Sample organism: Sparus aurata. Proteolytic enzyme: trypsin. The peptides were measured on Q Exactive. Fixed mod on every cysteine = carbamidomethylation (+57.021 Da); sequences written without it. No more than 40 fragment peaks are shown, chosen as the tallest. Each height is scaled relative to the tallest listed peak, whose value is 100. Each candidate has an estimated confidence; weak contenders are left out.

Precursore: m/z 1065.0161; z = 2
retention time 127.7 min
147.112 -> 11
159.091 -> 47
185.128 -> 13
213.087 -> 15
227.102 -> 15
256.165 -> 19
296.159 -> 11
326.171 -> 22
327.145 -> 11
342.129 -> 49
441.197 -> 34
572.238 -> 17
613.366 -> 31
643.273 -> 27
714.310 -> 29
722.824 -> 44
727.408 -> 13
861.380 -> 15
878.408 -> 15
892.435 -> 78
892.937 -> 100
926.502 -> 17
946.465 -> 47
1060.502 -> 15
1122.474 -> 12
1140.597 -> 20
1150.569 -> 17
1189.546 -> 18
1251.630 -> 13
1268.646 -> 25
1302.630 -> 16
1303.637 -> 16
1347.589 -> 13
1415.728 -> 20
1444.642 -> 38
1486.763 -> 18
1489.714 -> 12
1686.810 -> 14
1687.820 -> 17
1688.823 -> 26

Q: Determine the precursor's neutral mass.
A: Applying (m/z − 1.00728) × 2 yields 2128.018 Da.

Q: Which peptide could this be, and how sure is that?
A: DPEVMAAFQDVAQNPANIAK (99%)

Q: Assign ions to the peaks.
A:
* 147.11 = y1
* 213.09 = b2
* 326.17 = int. PEV
* 342.13 = b3
* 441.20 = b4
* 572.24 = b5
* 613.37 = y6
* 643.27 = b6
* 714.31 = b7
* 727.41 = y7
* 861.38 = b8
* 926.50 = y9
* 1140.60 = y11
* 1251.63 = y12-17
* 1268.65 = y12
* 1415.73 = y13
* 1486.76 = y14
* 1688.82 = y16
Looks chimeric with: DNSDFDLLTVSETANEPPQDEGNSFNSPR, charge 3, m/z 1065.80; its peaks: y8 878.41, y10 1122.47, y12 1347.59, y13 1444.64